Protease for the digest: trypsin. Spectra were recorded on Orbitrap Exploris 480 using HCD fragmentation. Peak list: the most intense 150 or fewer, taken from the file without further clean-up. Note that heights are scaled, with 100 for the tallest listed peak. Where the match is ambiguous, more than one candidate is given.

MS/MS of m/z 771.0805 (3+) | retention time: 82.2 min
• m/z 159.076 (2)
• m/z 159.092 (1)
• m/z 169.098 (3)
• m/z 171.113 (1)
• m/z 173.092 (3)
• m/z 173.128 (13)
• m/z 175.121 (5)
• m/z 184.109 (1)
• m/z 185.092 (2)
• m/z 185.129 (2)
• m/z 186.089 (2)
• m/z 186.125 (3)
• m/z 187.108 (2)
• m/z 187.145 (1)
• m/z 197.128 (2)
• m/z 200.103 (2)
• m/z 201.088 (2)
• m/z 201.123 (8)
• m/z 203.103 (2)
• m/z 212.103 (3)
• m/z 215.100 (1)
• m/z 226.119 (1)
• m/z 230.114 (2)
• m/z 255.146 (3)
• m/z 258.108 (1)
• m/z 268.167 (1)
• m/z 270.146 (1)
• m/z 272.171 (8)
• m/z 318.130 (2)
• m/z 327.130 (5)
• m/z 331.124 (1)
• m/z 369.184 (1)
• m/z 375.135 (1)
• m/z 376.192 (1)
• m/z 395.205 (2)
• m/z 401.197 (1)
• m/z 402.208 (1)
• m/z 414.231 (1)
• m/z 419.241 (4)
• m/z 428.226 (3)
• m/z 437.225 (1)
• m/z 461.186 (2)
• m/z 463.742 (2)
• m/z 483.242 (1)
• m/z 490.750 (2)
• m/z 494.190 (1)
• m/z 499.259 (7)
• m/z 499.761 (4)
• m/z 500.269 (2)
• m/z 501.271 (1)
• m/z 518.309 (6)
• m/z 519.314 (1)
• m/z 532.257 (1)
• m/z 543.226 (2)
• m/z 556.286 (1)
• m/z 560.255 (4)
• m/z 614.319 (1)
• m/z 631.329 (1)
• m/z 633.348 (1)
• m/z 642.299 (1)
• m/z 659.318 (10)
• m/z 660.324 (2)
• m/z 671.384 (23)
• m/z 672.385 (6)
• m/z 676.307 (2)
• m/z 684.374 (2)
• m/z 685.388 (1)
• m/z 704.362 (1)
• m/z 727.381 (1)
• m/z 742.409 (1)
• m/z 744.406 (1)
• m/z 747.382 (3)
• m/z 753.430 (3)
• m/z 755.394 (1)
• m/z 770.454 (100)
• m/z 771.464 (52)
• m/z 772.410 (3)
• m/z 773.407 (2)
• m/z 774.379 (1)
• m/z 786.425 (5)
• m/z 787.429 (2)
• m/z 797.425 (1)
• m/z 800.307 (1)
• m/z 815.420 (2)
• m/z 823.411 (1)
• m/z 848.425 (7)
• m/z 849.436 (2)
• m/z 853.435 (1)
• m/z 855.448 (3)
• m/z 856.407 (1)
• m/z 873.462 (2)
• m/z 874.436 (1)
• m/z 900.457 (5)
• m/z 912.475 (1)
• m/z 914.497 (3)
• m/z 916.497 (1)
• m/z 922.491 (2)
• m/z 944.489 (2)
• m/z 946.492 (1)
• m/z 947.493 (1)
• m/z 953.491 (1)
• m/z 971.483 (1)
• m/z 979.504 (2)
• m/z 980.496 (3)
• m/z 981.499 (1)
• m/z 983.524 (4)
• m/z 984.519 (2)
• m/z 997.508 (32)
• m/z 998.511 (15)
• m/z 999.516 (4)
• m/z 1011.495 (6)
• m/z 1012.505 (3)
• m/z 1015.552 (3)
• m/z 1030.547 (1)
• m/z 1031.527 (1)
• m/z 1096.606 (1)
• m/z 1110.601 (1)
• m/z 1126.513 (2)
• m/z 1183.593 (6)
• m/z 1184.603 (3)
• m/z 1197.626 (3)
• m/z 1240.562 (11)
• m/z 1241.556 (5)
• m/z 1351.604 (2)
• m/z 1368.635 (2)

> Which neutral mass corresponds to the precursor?
(m/z − 1.00728) × 3 = 2310.220 Da.

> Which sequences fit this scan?
SLAEVK[Carbamidomethyl]TGATVSLPNDPTNLAR (prob. 0.90)

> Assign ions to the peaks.
175.121 y1, 671.384 y6, 900.457 y8, 997.508 y9, 499.259 y9^2, 1110.601 y10, 1197.626 y11, 201.123 b2, 401.197 b4, 500.269 b5, 685.388 b6, 786.425 b7, 914.497 b9, 1015.552 b10, 979.504 y9-H2O, 980.496 y9-NH3, 490.750 y9-NH3^2, 1096.606 b11-H2O, 173.128 a2, 212.103 int. TGA-H2O, 230.114 int. TGA, 327.130 int. PND, 499.761 y9^2+i, 501.271 b5+i, 672.385 y6+i, 787.429 b7+i, 981.499 y9-NH3+i, 998.511 y9+i, 999.516 y9+2i